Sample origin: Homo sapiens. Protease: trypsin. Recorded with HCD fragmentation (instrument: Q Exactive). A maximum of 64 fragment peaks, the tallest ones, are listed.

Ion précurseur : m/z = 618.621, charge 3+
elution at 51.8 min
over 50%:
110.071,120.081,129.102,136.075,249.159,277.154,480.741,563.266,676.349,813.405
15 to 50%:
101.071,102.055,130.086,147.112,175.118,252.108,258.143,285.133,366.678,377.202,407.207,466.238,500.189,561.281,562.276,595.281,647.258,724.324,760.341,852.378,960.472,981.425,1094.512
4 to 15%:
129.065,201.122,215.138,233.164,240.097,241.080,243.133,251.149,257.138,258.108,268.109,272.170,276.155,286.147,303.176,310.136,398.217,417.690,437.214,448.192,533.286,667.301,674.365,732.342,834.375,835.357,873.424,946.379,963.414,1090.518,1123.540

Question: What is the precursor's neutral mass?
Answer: From (m/z − 1.00728) × 3 we get 1852.841 Da.

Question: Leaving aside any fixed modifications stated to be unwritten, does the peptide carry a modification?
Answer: The answer is yes: oxidation on M4.

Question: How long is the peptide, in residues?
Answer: It has 14 residues.

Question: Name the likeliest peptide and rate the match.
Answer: {"NHTM(ox)FILEQEEYQR": "very high"}

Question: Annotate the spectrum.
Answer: imm. Q (101.071), imm. E (102.055), imm. H (110.071), imm. F (120.081), imm. Y (136.075), y1 (175.118), b2 (252.108), y2-NH3 (286.147), y2 (303.176), y6-H2O(2+) (417.690), b7(2+) (437.214), y3 (466.238), b4 (500.189), y4 (595.281), b5 (647.258), y5 (724.324), a6 (732.342), b6 (760.341), y6-H2O (834.375), y6-NH3 (835.357), y6 (852.378), b7 (873.424), y7-H2O (963.414), y7 (981.425), y8 (1094.512)

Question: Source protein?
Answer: Myosin-10 (MYH10, P35580), residues 488 to 501; number of other genes with the same peptide: 2.